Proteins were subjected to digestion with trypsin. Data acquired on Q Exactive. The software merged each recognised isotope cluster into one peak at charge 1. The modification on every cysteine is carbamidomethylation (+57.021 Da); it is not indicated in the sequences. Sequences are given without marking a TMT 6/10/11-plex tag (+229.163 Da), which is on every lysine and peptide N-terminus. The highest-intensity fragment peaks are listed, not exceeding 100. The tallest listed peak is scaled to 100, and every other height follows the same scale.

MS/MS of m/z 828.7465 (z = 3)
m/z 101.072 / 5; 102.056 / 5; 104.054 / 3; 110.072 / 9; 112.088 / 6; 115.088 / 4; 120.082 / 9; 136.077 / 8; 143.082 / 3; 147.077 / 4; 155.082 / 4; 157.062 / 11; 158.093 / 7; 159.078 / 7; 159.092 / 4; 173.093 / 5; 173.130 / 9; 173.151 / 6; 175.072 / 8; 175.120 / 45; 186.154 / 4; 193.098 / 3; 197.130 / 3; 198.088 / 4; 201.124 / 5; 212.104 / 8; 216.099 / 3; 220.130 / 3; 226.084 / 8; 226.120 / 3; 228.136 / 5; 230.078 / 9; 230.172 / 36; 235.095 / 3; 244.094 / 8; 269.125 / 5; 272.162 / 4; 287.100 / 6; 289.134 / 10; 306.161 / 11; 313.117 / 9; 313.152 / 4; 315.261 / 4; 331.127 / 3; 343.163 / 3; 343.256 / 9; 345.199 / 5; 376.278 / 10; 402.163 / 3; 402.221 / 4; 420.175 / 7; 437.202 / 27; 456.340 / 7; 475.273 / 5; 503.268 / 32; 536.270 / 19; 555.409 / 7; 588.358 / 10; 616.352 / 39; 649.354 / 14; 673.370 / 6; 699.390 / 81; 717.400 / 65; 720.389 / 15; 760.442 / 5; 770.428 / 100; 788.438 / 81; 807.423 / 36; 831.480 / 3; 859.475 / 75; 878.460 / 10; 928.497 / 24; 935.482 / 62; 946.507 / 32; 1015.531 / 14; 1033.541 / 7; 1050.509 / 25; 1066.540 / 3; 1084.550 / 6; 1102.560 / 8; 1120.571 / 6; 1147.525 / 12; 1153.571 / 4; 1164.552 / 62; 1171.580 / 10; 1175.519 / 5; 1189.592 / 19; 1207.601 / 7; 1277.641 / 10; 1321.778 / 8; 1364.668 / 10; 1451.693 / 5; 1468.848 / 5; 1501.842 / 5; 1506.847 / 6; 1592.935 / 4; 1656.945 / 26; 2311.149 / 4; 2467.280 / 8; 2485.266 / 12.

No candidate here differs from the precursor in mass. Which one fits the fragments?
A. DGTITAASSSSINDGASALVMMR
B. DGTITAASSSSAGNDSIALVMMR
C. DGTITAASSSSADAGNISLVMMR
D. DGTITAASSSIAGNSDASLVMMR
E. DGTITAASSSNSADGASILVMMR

A = DGTITAASSSSINDGASALVMMR. Counting the matched b and y ions gives 25 for A, 20 for B, 19 for C, 18 for D and 17 for E.

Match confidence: 0.99
Fragment ions:
- y1 +R, 175.120
- y2 +M, 306.161
- y3 +M, 437.202
- y4 +V, 536.270
- y5 +L, 649.354
- y6 +A, 720.389
- y7 +S, 807.423
- y8 +A, 878.460
- y9 +G, 935.482
- y10 +D, 1050.509
- y11 +N, 1164.552
- y12 +I, 1277.641
- y13 +S, 1364.668
- y14 +S, 1451.693
- b1 +D, 345.199
- b2 +G, 402.221
- b3 +T, 503.268
- b4 +I, 616.352
- b5 +T, 717.400
- b6 +A, 788.438
- b7 +A, 859.475
- b8 +S, 946.507
- b9 +S, 1033.541
- b10 +S, 1120.571
- b11 +S, 1207.601
- y1-17, 158.093
- y2-17, 289.134
- y3-17, 420.175
- y11-17, 1147.525
- b5-18, 699.390
- b6-18, 770.428
- b8-18, 928.497
- b9-18, 1015.531
- b10-18, 1102.560
- b11-18, 1189.592
- a3, 475.273
- a4, 588.358
- a6, 760.442
- a7, 831.480
- AA-28 internal, 115.088
- AA internal, 143.082
- SS-28 internal, 147.077
- TA-18 internal, 155.082
- SS-18 internal, 157.062
- GT internal, 159.078
- TA internal, 173.093
- SI-28 internal, 173.130
- SS internal, 175.072
- GAS-18 internal, 198.088
- SI internal, 201.124
- GAS internal, 216.099
- IN internal, 228.136
- ND internal, 230.078
- DGA internal, 244.094
- GTI internal, 272.162
- NDG internal, 287.100
- DGAS internal, 331.127
- IND internal, 343.163
- M immonium, 104.054
- R-17 immonium, 112.088
- intact tag, 230.172